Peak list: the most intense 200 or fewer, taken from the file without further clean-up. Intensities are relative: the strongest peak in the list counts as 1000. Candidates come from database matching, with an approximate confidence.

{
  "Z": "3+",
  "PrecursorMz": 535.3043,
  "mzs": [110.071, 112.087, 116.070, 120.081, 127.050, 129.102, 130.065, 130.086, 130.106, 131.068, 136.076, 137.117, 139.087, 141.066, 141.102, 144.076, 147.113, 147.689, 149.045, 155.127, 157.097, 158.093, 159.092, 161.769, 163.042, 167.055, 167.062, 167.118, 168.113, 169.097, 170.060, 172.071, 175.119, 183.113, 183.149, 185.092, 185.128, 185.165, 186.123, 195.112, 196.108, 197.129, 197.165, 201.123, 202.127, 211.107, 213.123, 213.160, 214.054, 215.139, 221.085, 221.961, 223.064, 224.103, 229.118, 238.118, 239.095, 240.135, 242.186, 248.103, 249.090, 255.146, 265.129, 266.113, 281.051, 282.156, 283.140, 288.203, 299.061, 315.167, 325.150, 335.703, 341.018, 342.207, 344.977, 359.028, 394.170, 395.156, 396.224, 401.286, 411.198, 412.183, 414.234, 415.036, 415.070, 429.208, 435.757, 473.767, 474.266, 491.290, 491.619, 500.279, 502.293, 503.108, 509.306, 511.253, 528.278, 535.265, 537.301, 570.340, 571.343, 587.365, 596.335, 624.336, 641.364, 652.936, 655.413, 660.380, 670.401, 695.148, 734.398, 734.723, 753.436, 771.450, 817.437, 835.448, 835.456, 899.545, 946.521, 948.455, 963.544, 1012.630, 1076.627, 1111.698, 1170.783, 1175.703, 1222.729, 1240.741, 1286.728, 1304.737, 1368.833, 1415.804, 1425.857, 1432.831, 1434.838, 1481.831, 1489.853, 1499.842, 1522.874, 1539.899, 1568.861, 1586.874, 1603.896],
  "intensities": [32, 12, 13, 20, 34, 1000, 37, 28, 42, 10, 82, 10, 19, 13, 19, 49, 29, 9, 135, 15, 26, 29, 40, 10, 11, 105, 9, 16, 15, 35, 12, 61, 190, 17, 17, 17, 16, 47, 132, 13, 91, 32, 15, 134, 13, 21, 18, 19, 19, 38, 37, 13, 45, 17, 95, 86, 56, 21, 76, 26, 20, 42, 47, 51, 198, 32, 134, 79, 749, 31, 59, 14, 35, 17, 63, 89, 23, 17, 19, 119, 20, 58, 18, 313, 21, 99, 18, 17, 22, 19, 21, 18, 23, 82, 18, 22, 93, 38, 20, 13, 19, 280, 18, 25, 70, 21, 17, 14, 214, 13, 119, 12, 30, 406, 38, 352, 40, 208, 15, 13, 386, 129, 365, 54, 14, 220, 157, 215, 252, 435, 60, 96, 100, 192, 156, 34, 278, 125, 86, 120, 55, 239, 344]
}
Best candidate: NGKEVLKTM(ox)WLLR
Posterior probability: 0.99
Modified residues: oxidation on M9; Theoretical neutral mass: 1602.8916 Da; Mass error: -0.3 ppm; Intensity explained: 49%; Protein: Avidin (AVD, P02701); Residues: 112-124; Observed mass: 1602.891 Da
Ions assigned: 175.119 y1, 288.203 y2, 401.286 y3, 587.365 y4, 734.398 y5, 835.448 y6, 963.544 y7, 1076.627 y8, 1175.703 y9, 1304.737 y10, 1432.831 y11, 1489.853 y12, 172.071 b2, 429.208 b4, 528.278 b5, 641.364 b6, 435.757 b8++, 158.093 y1-NH3, 570.340 y4-NH3, 670.401 y5-CH4SO, 771.450 y6-CH4SO, 817.437 y6-H2O, 899.545 y7-CH4SO, 946.521 y7-NH3, 1012.630 y8-CH4SO, 1111.698 y9-CH4SO, 1240.741 y10-CH4SO, 1286.728 y10-H2O, 1368.833 y11-CH4SO, 1415.804 y11-NH3, 1425.857 y12-CH4SO, 282.156 b3-H2O, 283.140 b3-NH3, 411.198 b4-H2O, 412.183 b4-NH3, 511.253 b5-NH3, 624.336 b6-NH3, 144.076 a2, 500.279 a5, 1603.896 p, 315.167 internal GKE, 414.234 internal GKEV, 112.087 Imm-R-NH3, 159.092 Imm-W

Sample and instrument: In terms of species, the sample is from Homo sapiens. Sample conditions: strain: HEK293T; material: cell lysate pulldown; extract: neutravidin affinity pulldown. The digesting enzyme was trypsin. MS instrument: Orbitrap Exploris 480. The software merged each recognised isotope cluster into one peak at charge 1.